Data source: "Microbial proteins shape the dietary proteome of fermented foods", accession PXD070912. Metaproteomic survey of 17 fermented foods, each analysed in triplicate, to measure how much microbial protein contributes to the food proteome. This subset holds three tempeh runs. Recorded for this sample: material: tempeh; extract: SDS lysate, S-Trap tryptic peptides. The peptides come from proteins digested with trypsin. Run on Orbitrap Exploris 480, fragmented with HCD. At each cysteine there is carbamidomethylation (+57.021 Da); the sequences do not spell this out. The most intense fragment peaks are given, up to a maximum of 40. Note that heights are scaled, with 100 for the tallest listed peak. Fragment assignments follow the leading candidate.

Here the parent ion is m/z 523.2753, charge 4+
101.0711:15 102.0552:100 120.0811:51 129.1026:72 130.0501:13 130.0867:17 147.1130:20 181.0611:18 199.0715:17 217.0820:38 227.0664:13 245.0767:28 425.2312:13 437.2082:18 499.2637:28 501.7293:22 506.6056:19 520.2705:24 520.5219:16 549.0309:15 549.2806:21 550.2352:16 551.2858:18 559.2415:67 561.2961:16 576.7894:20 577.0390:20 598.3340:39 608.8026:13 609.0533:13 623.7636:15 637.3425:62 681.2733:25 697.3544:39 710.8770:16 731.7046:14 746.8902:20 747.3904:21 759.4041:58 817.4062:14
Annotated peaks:
147.1130  y1
551.2858  y5
697.3544  y13++
746.8902  y14++
499.2637  b5
598.3340  b6
129.1026  y1-H2O
130.0867  y1-NH3
102.0552  E immonium
120.0811  F immonium
747.3904  y14++ 13C
Top candidate: GRPSTVVDKDEGLGKFDAAK
Match confidence: 90%
Chemical formula: C90H148N26O31
Precursor error: -4.0 ppm
Intensity explained: 39%
Neutral mass: 2089.072 Da
Stretches of unproven order: G1-T5, D8-K15, F16-A19